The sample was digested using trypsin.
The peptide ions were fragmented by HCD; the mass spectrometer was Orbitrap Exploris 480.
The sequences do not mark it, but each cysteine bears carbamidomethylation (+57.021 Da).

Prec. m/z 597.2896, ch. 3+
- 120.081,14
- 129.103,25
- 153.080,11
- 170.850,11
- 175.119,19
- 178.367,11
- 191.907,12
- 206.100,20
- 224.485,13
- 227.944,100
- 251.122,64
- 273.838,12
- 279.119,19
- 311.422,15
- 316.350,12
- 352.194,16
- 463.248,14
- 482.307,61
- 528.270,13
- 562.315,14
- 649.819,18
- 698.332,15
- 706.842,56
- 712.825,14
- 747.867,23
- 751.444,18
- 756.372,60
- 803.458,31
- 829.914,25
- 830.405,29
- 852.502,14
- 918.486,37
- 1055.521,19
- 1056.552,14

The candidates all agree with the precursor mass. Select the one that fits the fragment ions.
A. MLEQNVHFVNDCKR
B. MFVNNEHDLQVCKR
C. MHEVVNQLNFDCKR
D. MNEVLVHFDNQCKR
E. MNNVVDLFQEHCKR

Choice B, MFVNNEHDLQVCKR. Compare the matched b and y ions: 3 for A, 11 for B, 3 for C, 3 for D and 3 for E.

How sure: 99%
Interpreted peaks:
imm. F	120.08
y1	175.12
a2	251.12
b2	279.12
y3	463.25
y8^2	528.27
y4	562.32
y10^2	649.82
y11-NH3^2	698.33
y11^2	706.84
y12-NH3^2	747.87
y12^2	756.37
y6	803.46
y13^2	829.91
y7	918.49